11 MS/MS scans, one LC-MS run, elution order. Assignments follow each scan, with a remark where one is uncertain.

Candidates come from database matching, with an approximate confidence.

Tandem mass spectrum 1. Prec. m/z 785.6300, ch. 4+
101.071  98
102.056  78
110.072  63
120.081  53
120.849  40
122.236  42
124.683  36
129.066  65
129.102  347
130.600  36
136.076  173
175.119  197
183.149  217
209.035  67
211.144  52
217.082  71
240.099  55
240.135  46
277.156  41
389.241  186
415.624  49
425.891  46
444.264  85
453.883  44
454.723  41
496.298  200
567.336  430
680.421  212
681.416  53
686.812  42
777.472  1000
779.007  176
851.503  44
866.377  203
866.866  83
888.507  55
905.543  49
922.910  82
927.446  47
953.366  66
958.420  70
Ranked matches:
1. GSEKSDDNSYDEKYLIATSEQPIAALHR via the M+2 peak | moderate
Peak annotations:
101.071  98 (Q immonium)
102.056  78 (E immonium)
110.072  63 (H immonium)
120.081  53 (none)
120.849  40 (none)
122.236  42 (none)
124.683  36 (none)
129.066  65 (none)
129.102  347 (none)
130.600  36 (none)
136.076  173 (Y immonium)
175.119  197 (y1)
183.149  217 (internal PI-CO)
209.035  67 (none)
211.144  52 (internal PI)
217.082  71 (internal SE)
240.099  55 (none)
240.135  46 (none)
277.156  41 (internal YL)
389.241  186 (y7^2+)
415.624  49 (none)
425.891  46 (none)
444.264  85 (none)
453.883  44 (none)
454.723  41 (none)
496.298  200 (y4)
567.336  430 (y5)
680.421  212 (y6)
681.416  53 (none)
686.812  42 (none)
777.472  1000 (y7)
779.007  176 (none)
851.503  44 (none)
866.377  203 (b15^2+)
866.866  83 (none)
888.507  55 (y8-NH3)
905.543  49 (y8)
922.910  82 (b16^2+)
927.446  47 (none)
953.366  66 (none)
958.420  70 (b17^2+)

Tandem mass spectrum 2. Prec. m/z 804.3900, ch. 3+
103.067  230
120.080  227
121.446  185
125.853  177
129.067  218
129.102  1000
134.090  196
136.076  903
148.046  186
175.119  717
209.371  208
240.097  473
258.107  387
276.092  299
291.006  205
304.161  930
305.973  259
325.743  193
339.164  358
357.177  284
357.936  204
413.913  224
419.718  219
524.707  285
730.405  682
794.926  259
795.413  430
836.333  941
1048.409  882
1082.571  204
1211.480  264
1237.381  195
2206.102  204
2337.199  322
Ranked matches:
1. EQVIYPLKEVYPDSGSADDER via the M+1 peak | strong
Calculated mass: 2409.1336 Da
Intensity explained: 56%
Taxon: Homo sapiens
Peak annotations:
103.067  230 (none)
120.080  227 (none)
121.446  185 (none)
125.853  177 (none)
129.067  218 (none)
129.102  1000 (none)
134.090  196 (none)
136.076  903 (Y immonium)
148.046  186 (none)
175.119  717 (y1)
209.371  208 (none)
240.097  473 (b2-H2O)
258.107  387 (b2)
276.092  299 (none)
291.006  205 (none)
304.161  930 (y2)
305.973  259 (none)
325.743  193 (none)
339.164  358 (b3-H2O)
357.177  284 (b3)
357.936  204 (none)
413.913  224 (none)
419.718  219 (none)
524.707  285 (y10^2+)
730.405  682 (b12^2+)
794.926  259 (none)
795.413  430 (none)
836.333  941 (y8)
1048.409  882 (y10)
1082.571  204 (b9-H2O)
1211.480  264 (y11)
1237.381  195 (none)
2206.102  204 (none)
2337.199  322 (none)

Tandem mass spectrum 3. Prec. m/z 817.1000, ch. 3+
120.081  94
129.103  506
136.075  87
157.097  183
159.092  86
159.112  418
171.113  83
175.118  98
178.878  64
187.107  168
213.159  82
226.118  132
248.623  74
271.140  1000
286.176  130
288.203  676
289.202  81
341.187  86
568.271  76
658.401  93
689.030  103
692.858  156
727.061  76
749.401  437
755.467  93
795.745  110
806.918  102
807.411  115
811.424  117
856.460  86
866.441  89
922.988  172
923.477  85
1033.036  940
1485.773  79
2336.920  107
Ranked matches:
1. GVNLPGAQVDLPGLSEQDVRDLR via the M+1 peak | strong
Calculated mass: 2447.2769 Da
Intensity explained: 64%
Taxon: Homo sapiens
Peak annotations:
120.081  94 (none)
129.103  506 (a2)
136.075  87 (none)
157.097  183 (b2)
159.092  86 (none)
159.112  418 (none)
171.113  83 (internal GL)
175.118  98 (y1)
178.878  64 (none)
187.107  168 (none)
213.159  82 (none)
226.118  132 (internal PGA)
248.623  74 (none)
271.140  1000 (b3)
286.176  130 (none)
288.203  676 (y2)
289.202  81 (none)
341.187  86 (none)
568.271  76 (internal PGAQVD)
658.401  93 (y5)
689.030  103 (none)
692.858  156 (y12^2+)
727.061  76 (none)
749.401  437 (y13^2+)
755.467  93 (none)
795.745  110 (none)
806.918  102 (y14^2+)
807.411  115 (none)
811.424  117 (none)
856.460  86 (y15^2+)
866.441  89 (none)
922.988  172 (none)
923.477  85 (none)
1033.036  940 (y19^2+)
1485.773  79 (none)
2336.920  107 (none)

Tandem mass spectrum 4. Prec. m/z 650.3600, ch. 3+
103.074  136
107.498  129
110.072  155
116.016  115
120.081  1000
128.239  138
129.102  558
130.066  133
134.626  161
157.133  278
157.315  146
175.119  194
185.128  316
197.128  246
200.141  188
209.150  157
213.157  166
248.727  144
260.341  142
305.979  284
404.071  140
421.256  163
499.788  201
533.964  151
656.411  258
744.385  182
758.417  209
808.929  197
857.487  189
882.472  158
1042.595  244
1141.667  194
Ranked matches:
1. IAFTGSTEVGKLIQEAAGR via the M+1 peak | strong
Calculated mass: 1947.0425 Da
Intensity explained: 45%
Taxon: Homo sapiens
Peak annotations:
103.074  136 (none)
107.498  129 (none)
110.072  155 (none)
116.016  115 (none)
120.081  1000 (F immonium)
128.239  138 (none)
129.102  558 (none)
130.066  133 (none)
134.626  161 (none)
157.133  278 (a2)
157.315  146 (none)
175.119  194 (y1)
185.128  316 (b2)
197.128  246 (none)
200.141  188 (none)
209.150  157 (none)
213.157  166 (none)
248.727  144 (none)
260.341  142 (none)
305.979  284 (none)
404.071  140 (none)
421.256  163 (none)
499.788  201 (none)
533.964  151 (none)
656.411  258 (none)
744.385  182 (y7)
758.417  209 (y15^2+)
808.929  197 (y16^2+)
857.487  189 (y8)
882.472  158 (y17^2+)
1042.595  244 (y10)
1141.667  194 (y11)

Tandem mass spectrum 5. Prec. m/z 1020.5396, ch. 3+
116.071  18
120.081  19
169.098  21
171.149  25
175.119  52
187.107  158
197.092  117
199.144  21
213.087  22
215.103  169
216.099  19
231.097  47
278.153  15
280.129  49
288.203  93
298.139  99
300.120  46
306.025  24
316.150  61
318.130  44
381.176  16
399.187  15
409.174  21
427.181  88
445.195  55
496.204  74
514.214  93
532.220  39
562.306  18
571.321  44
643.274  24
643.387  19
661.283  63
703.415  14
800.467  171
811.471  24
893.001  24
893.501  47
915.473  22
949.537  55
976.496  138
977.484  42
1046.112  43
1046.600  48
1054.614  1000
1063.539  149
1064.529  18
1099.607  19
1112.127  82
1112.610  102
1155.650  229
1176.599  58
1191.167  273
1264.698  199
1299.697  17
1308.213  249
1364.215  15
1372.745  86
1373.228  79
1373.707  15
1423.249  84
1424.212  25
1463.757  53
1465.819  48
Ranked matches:
1. (+42.01)-TATESFASDPILYRPVAVALDTKGPEIR | strong
Calculated mass: 3058.5975 Da
Precursor error: -0.2 ppm
Intensity explained: 78%
Taxon: Homo sapiens
Peak annotations:
116.071  18 (a1)
120.081  19 (F immonium)
169.098  21 (none)
171.149  25 (none)
175.119  52 (y1)
187.107  158 (a2)
197.092  117 (b2-H2O)
199.144  21 (none)
213.087  22 (internal DP)
215.103  169 (b2)
216.099  19 (none)
231.097  47 (internal TE)
278.153  15 (none)
280.129  49 (none)
288.203  93 (y2)
298.139  99 (b3-H2O)
300.120  46 (internal SDP)
306.025  24 (none)
316.150  61 (b3)
318.130  44 (internal TES)
381.176  16 (none)
399.187  15 (none)
409.174  21 (none)
427.181  88 (b4-H2O)
445.195  55 (b4)
496.204  74 (none)
514.214  93 (b5-H2O)
532.220  39 (b5)
562.306  18 (none)
571.321  44 (y5)
643.274  24 (none)
643.387  19 (none)
661.283  63 (b6-H2O)
703.415  14 (none)
800.467  171 (y7)
811.471  24 (y15^2+)
893.001  24 (y16^2+)
893.501  47 (y16^2+ isotope)
915.473  22 (y8)
949.537  55 (y17^2+)
976.496  138 (none)
977.484  42 (none)
1046.112  43 (y19-NH3^2+)
1046.600  48 (none)
1054.614  1000 (y19^2+)
1063.539  149 (none)
1064.529  18 (none)
1099.607  19 (y10)
1112.127  82 (y20^2+)
1112.610  102 (none)
1155.650  229 (y21^2+)
1176.599  58 (none)
1191.167  273 (y22^2+)
1264.698  199 (y23^2+)
1299.697  17 (y24-NH3^2+)
1308.213  249 (y24^2+)
1364.215  15 (y25-NH3^2+)
1372.745  86 (y25^2+)
1373.228  79 (none)
1373.707  15 (none)
1423.249  84 (y26^2+)
1424.212  25 (none)
1463.757  53 (none)
1465.819  48 (y14)

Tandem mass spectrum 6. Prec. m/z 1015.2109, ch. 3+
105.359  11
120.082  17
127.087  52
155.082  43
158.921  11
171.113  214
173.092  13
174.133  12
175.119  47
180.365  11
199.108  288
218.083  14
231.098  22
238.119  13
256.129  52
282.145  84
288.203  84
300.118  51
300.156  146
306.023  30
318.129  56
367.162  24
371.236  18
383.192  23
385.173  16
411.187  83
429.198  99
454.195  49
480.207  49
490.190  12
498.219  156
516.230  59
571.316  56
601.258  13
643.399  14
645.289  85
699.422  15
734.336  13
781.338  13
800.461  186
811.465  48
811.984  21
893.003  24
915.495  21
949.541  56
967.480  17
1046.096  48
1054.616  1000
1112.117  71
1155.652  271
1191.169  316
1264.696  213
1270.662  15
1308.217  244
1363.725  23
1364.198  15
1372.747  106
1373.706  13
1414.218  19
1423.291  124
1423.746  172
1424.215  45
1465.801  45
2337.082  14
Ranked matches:
1. (+26.02)-TATESFASDPILYRPVAVALDTKGPEIR | moderate
Peak annotations:
105.359  11 (none)
120.082  17 (F immonium)
127.087  52 (internal GP-CO)
155.082  43 (internal GP)
158.921  11 (none)
171.113  214 (a2)
173.092  13 (internal AT)
174.133  12 (none)
175.119  47 (y1)
180.365  11 (none)
199.108  288 (b2)
218.083  14 (none)
231.098  22 (internal TE)
238.119  13 (none)
256.129  52 (none)
282.145  84 (b3-H2O)
288.203  84 (y2)
300.118  51 (internal SDP)
300.156  146 (b3)
306.023  30 (none)
318.129  56 (internal TES)
367.162  24 (none)
371.236  18 (none)
383.192  23 (none)
385.173  16 (none)
411.187  83 (b4-H2O)
429.198  99 (b4)
454.195  49 (none)
480.207  49 (none)
490.190  12 (none)
498.219  156 (b5-H2O)
516.230  59 (b5)
571.316  56 (y5)
601.258  13 (none)
643.399  14 (none)
645.289  85 (b6-H2O)
699.422  15 (y6)
734.336  13 (b7)
781.338  13 (none)
800.461  186 (y7)
811.465  48 (y15^2+)
811.984  21 (none)
893.003  24 (y16^2+)
915.495  21 (y8)
949.541  56 (y17^2+)
967.480  17 (none)
1046.096  48 (y19-NH3^2+)
1054.616  1000 (y19^2+)
1112.117  71 (y20^2+)
1155.652  271 (y21^2+)
1191.169  316 (y22^2+)
1264.696  213 (y23^2+)
1270.662  15 (none)
1308.217  244 (y24^2+)
1363.725  23 (y25-H2O^2+)
1364.198  15 (none)
1372.747  106 (y25^2+)
1373.706  13 (none)
1414.218  19 (none)
1423.291  124 (none)
1423.746  172 (none)
1424.215  45 (none)
1465.801  45 (none)
2337.082  14 (none)

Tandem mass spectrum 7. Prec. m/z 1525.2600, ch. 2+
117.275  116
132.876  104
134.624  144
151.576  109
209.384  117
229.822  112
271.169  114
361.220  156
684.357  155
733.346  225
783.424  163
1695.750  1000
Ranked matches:
1. VLELDNVKSEIIPMFSNLASDEQDSVR via the M+1 peak | weak
Peak annotations:
117.275  116 (none)
132.876  104 (none)
134.624  144 (none)
151.576  109 (none)
209.384  117 (none)
229.822  112 (none)
271.169  114 (none)
361.220  156 (y3)
684.357  155 (b6)
733.346  225 (y6)
783.424  163 (b7)
1695.750  1000 (y15)

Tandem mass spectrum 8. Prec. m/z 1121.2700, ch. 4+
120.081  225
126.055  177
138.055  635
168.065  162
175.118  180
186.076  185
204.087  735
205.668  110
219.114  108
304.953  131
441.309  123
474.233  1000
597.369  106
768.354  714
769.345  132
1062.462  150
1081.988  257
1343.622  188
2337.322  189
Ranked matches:
1. AFENDVDALC(+57.02)NLRDFFNYLPLSSQDPAPVREC(+57.02)HDPSDR via the M+2 peak | weak
2. AFEN(+0.98)DVDALC(+57.02)NLRDFFNYLPLSSQDPAPVREC(+57.02)HDPSDR via the M+1 peak | very weak
3. AFENDVDALC(+57.02)N(+0.98)LRDFFNYLPLSSQDPAPVREC(+57.02)HDPSDR via the M+1 peak | very weak
4. AFENDVDALC(+57.02)NLRDFFN(+0.98)YLPLSSQDPAPVREC(+57.02)HDPSDR via the M+1 peak | very weak
Either deamidation, or the instrument picked a heavier isotope.
Peak annotations, assuming the first:
120.081  225 (F immonium)
126.055  177 (none)
138.055  635 (none)
168.065  162 (none)
175.118  180 (y1)
186.076  185 (none)
204.087  735 (none)
205.668  110 (none)
219.114  108 (b2)
304.953  131 (none)
441.309  123 (none)
474.233  1000 (y4)
597.369  106 (none)
768.354  714 (y13^2+)
769.345  132 (none)
1062.462  150 (none)
1081.988  257 (y19^2+)
1343.622  188 (none)
2337.322  189 (none)

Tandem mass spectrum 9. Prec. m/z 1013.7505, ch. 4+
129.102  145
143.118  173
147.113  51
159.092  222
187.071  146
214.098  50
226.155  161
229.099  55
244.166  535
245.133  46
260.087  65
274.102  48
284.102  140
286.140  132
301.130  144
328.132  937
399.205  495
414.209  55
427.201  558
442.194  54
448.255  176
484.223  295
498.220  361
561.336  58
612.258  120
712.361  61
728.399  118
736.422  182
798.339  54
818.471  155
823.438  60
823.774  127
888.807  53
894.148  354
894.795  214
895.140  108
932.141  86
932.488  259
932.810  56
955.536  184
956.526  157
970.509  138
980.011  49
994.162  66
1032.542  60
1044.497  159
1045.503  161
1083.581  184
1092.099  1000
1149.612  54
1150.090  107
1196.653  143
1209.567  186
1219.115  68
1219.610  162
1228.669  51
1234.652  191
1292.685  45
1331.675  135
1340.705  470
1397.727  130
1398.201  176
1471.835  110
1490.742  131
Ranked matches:
1. C(+39.99)IAVGESDGSIWNPDGIDPKELEDFKLQHGSILGFPK | weak
Peak annotations:
129.102  145 (y1-H2O)
143.118  173 (none)
147.113  51 (y1)
159.092  222 (W immonium)
187.071  146 (internal GE)
214.098  50 (none)
226.155  161 (y2-H2O)
229.099  55 (a2)
244.166  535 (y2)
245.133  46 (none)
260.087  65 (internal SDG)
274.102  48 (internal GES)
284.102  140 (none)
286.140  132 (internal VGE)
301.130  144 (internal WN)
328.132  937 (b3)
399.205  495 (a4)
414.209  55 (none)
427.201  558 (b4)
442.194  54 (none)
448.255  176 (y4)
484.223  295 (b5)
498.220  361 (internal PDGID)
561.336  58 (y5)
612.258  120 (none)
712.361  61 (none)
728.399  118 (y19^3+)
736.422  182 (y13^2+)
798.339  54 (none)
818.471  155 (y8)
823.438  60 (y22^3+)
823.774  127 (y22^3+ isotope)
888.807  53 (none)
894.148  354 (y24^3+)
894.795  214 (none)
895.140  108 (none)
932.141  86 (y25^3+)
932.488  259 (none)
932.810  56 (none)
955.536  184 (y9)
956.526  157 (none)
970.509  138 (y17-H2O^2+)
980.011  49 (none)
994.162  66 (y26^3+)
1032.542  60 (none)
1044.497  159 (none)
1045.503  161 (none)
1083.581  184 (y10)
1092.099  1000 (y19^2+)
1149.612  54 (y20^2+)
1150.090  107 (none)
1196.653  143 (none)
1209.567  186 (none)
1219.115  68 (none)
1219.610  162 (none)
1228.669  51 (none)
1234.652  191 (y22^2+)
1292.685  45 (none)
1331.675  135 (y24-H2O^2+)
1340.705  470 (y24^2+)
1397.727  130 (y25^2+)
1398.201  176 (none)
1471.835  110 (y13)
1490.742  131 (y26^2+)

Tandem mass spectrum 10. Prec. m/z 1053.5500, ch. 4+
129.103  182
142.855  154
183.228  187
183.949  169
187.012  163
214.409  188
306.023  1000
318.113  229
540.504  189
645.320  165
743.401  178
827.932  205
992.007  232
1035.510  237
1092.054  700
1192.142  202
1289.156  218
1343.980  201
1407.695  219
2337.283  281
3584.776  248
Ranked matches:
1. VKVFQSSANYAENFIQSIISTVEPAQRQEATLVVGGDGR via the M+2 peak | weak
Peak annotations:
129.103  182 (none)
142.855  154 (none)
183.228  187 (none)
183.949  169 (none)
187.012  163 (none)
214.409  188 (none)
306.023  1000 (none)
318.113  229 (none)
540.504  189 (none)
645.320  165 (none)
743.401  178 (y14^2+)
827.932  205 (none)
992.007  232 (y19^2+)
1035.510  237 (none)
1092.054  700 (y21^2+)
1192.142  202 (y23^2+)
1289.156  218 (none)
1343.980  201 (none)
1407.695  219 (none)
2337.283  281 (none)
3584.776  248 (none)

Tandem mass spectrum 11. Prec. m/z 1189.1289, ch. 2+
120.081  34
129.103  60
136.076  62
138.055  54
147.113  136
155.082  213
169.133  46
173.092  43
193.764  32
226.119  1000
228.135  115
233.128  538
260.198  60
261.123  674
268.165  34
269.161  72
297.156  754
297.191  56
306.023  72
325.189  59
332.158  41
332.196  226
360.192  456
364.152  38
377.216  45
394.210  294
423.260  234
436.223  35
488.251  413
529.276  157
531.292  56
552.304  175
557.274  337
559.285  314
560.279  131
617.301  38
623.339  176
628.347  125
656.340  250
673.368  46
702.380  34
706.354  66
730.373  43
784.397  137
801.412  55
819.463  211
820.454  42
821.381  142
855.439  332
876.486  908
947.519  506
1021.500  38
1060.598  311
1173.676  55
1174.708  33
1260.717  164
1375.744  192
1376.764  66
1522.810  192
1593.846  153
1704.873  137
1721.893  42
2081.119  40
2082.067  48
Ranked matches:
1. (+26.02)-AGAAPYVQAFDSLLAGPVAEYLK | strong
Calculated mass: 2376.2365 Da
Precursor error: +2.8 ppm
Intensity explained: 88%
Taxon: Homo sapiens
Peak annotations:
120.081  34 (F immonium)
129.103  60 (y1-H2O)
136.076  62 (Y immonium)
138.055  54 (none)
147.113  136 (y1)
155.082  213 (b2)
169.133  46 (none)
173.092  43 (none)
193.764  32 (none)
226.119  1000 (b3)
228.135  115 (internal VQ)
233.128  538 (internal PY-CO)
260.198  60 (y2)
261.123  674 (internal PY)
268.165  34 (internal PVA)
269.161  72 (a4)
297.156  754 (b4)
297.191  56 (none)
306.023  72 (none)
325.189  59 (internal AGPV)
332.158  41 (internal APY)
332.196  226 (none)
360.192  456 (internal PYV)
364.152  38 (internal AEY)
377.216  45 (none)
394.210  294 (b5)
423.260  234 (y3)
436.223  35 (none)
488.251  413 (internal PYVQ)
529.276  157 (a6)
531.292  56 (none)
552.304  175 (y4)
557.274  337 (b6)
559.285  314 (internal PYVQA)
560.279  131 (none)
617.301  38 (none)
623.339  176 (y5)
628.347  125 (a7)
656.340  250 (b7)
673.368  46 (none)
702.380  34 (none)
706.354  66 (internal PYVQAF)
730.373  43 (none)
784.397  137 (b8)
801.412  55 (none)
819.463  211 (y7)
820.454  42 (none)
821.381  142 (none)
855.439  332 (b9)
876.486  908 (y8)
947.519  506 (y9)
1021.500  38 (none)
1060.598  311 (y10)
1173.676  55 (y11)
1174.708  33 (none)
1260.717  164 (y12)
1375.744  192 (y13)
1376.764  66 (none)
1522.810  192 (y14)
1593.846  153 (y15)
1704.873  137 (y16-NH3)
1721.893  42 (y16)
2081.119  40 (y19)
2082.067  48 (none)

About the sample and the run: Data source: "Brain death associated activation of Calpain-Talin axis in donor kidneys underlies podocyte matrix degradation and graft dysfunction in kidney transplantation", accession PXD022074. This sample is of Homo sapiens origin. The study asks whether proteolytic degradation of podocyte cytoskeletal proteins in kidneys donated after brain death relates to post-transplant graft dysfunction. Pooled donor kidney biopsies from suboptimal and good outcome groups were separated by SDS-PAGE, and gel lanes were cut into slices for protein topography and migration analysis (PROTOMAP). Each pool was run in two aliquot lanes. The proteins had been digested by trypsin. Instrument for these spectra: Q Exactive HF.